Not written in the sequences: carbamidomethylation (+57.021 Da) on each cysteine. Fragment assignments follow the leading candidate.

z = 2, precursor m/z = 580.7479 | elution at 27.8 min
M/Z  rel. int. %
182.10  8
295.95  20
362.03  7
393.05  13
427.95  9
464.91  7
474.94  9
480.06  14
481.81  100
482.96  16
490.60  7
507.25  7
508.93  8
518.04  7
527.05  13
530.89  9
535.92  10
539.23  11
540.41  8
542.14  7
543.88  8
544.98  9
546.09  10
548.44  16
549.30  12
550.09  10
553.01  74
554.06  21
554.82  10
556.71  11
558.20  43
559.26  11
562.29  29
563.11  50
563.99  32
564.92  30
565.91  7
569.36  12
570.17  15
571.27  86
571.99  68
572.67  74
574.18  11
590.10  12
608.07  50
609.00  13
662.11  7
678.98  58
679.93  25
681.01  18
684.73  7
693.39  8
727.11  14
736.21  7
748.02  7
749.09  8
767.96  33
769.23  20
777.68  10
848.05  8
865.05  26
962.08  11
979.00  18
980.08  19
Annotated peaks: {"y4": 481.81, "p-H2O++": 571.27, "y5": 553.01, "b6": 678.98, "b5": 608.07, "y7": 767.96, "b8": 865.05, "b6 isotope": 679.93, "y5 isotope": 554.06, "y2": 295.95, "b9": 979.00, "y4 isotope": 482.96, "b4": 480.06, "b3": 393.05, "b5 isotope": 609.00, "b5-H2O": 590.10, "b9-NH3": 962.08, "y5-NH3": 535.92, "b8-NH3": 848.05, "b6-NH3": 662.11, "b7": 736.21, "y4-NH3": 464.91}
Best candidate: TYQSQAGENY [secure, 99%]
PTMs: none; Molecular formula: C49H69N13O20; Error: +2.6 ppm; Share of listed intensity explained: 48%; Bonds covered: 7 of 9; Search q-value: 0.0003; Precursor neutral mass: 1159.481 Da

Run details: Proteolytic enzyme: trypsin. Fragmented using CID. Expect fragment mass errors of up to 0.5 m/z.